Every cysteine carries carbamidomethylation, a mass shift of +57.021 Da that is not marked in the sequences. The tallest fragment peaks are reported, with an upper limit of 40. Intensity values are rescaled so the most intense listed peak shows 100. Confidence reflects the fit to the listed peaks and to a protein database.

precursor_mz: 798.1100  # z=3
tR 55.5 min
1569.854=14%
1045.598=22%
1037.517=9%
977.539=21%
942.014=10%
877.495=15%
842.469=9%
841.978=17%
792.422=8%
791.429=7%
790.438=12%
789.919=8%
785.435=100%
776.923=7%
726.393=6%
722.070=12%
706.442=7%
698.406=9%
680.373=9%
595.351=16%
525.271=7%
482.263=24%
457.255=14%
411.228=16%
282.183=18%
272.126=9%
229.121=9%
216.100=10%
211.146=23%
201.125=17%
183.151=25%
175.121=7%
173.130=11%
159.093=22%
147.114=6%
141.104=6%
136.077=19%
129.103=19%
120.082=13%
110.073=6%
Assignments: 175.121 -> y1 | 457.255 -> y4 | 698.406 -> y6 | 1045.598 -> y9 | 680.373 -> y12^2 | 1569.854 -> y14 | 785.435 -> y14^2 | 841.978 -> y15^2 | 877.495 -> y16^2 | 942.014 -> y17^2 | 977.539 -> y18^2 | 722.070 -> y20^3 | 229.121 -> b2 | 791.429 -> b15^2 | 776.923 -> y14-NH3^2 | 201.125 -> a2 | 183.151 -> int(PL-CO) | 211.146 -> int(PL) | 272.126 -> int(AEA) | 282.183 -> int(PLA) | 411.228 -> int(PLAE) | 482.263 -> int(PLAEA) | 525.271 -> int(PLADQ) | 595.351 -> int(PLAEAI) | 110.073 -> H immonium
Best match: EVPLAEAIPLADQPHLLQPNAR (0.99)
Mods: none
Chemical formula: C107H174N30O32
Bond coverage: 12 of 21
Source protein: E3 ubiquitin-protein ligase UBR5 (UBR5, O95071)
Protein positions: 2041-2062
Species: Homo sapiens
Measured neutral mass: 2391.308 Da

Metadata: The specimen is from Homo sapiens. Method used for fragmentation: HCD.